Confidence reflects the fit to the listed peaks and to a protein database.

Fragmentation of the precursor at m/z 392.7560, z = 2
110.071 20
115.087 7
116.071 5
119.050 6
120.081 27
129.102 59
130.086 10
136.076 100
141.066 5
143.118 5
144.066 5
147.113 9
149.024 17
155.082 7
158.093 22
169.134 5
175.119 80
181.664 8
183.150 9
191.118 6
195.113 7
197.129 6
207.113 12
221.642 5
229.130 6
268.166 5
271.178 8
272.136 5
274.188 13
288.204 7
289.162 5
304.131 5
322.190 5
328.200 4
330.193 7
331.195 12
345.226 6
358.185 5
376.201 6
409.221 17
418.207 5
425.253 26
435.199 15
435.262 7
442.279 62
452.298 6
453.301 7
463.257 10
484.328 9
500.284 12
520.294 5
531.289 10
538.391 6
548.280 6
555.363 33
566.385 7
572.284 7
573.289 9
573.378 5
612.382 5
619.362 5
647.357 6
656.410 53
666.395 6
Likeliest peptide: KTLPGLR
ID confidence: very strong
Modifications: none | Chemical formula: C35H65N11O9 | Theoretical neutral mass: 783.4967 Da | Precursor error: +1.0 ppm | From protein: Nicotinate-nucleotide pyrophosphorylase [carboxylating] (nadC, P9WJJ7) | Measured neutral mass: 783.497 Da | Order not shown by the fragments: none
Peaks accounted for:
110.071 20 ?
115.087 7 ?
116.071 5 ?
119.050 6 ?
120.081 27 ?
129.102 59 ?
130.086 10 ?
136.076 100 ?
141.066 5 ?
143.118 5 ?
144.066 5 ?
147.113 9 ?
149.024 17 ?
155.082 7 ?
158.093 22 y1-NH3
169.134 5 ?
175.119 80 y1
181.664 8 ?
183.150 9 ?
191.118 6 ?
195.113 7 ?
197.129 6 ?
207.113 12 ?
221.642 5 y4^2
229.130 6 ?
268.166 5 LPG internal
271.178 8 y2-NH3
272.136 5 ?
274.188 13 ?
288.204 7 y2
289.162 5 ?
304.131 5 ?
322.190 5 ?
328.200 4 y3-NH3
330.193 7 ?
331.195 12 ?
345.226 6 y3
358.185 5 ?
376.201 6 ?
409.221 17 ?
418.207 5 ?
425.253 26 y4-NH3
435.199 15 ?
435.262 7 ?
442.279 62 y4
452.298 6 ?
453.301 7 ?
463.257 10 ?
484.328 9 ?
500.284 12 ?
520.294 5 ?
531.289 10 ?
538.391 6 ?
548.280 6 ?
555.363 33 y5
566.385 7 ?
572.284 7 ?
573.289 9 ?
573.378 5 ?
612.382 5 ?
619.362 5 ?
647.357 6 ?
656.410 53 y6
666.395 6 ?
Probable co-eluting peptide: YRDLVIENR [z=3] - 289.162 = y2, 418.207 = y3, 435.199 = b3, 531.289 = y4, 548.280 = b4, 647.357 = b5

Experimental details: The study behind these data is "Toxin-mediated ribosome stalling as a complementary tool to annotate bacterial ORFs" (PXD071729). The biological material was derived from Mycobacterium tuberculosis H37Rv. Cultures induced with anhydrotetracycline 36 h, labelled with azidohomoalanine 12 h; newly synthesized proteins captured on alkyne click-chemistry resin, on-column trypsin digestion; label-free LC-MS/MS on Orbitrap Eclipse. Protease for the digest: trypsin. What were the spectra measured on? Orbitrap Eclipse.